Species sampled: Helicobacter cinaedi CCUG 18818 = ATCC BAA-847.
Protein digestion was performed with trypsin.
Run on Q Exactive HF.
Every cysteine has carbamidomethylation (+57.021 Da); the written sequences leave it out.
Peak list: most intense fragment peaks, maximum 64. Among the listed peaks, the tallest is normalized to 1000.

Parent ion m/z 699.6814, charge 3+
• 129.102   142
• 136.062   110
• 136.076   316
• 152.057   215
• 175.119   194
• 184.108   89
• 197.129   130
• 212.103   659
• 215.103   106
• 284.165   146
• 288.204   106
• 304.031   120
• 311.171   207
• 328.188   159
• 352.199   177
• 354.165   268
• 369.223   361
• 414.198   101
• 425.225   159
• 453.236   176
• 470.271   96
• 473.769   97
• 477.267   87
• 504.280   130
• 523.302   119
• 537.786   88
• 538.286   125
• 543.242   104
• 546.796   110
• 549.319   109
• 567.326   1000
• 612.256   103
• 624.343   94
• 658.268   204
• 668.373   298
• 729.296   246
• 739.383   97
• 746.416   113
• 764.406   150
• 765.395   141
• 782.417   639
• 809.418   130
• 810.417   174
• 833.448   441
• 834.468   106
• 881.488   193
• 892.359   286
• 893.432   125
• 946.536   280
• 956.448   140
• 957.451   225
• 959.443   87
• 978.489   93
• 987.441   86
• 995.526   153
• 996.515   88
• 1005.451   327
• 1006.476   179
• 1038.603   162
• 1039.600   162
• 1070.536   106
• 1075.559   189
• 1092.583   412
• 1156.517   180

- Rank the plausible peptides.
  APSTQEDYIPNVNTPTPPR
ID confidence: 99%

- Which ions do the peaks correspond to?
  y1 175.119, y3 369.223, y4 470.271, y5 567.326, y5++ 284.165, y6 668.373, y7 782.417, y8 881.488, y9 995.526, y10 1092.583, y10++ 546.796, b7 729.296, b8 892.359, b9 1005.451, y3-NH3 352.199, y5-H2O 549.319, y7-H2O 764.406, y7-NH3 765.395, y9-NH3 978.489, y10-NH3 1075.559, y10-H2O++ 537.786, y10-NH3++ 538.286, y17-NH3++ 956.448, b9-H2O 987.441, internal PN-CO 184.108, internal PN 212.103, internal PNV 311.171, internal PSTQ 414.198, internal PSTQE 543.242, internal PSTQED 658.268, immonium Y 136.076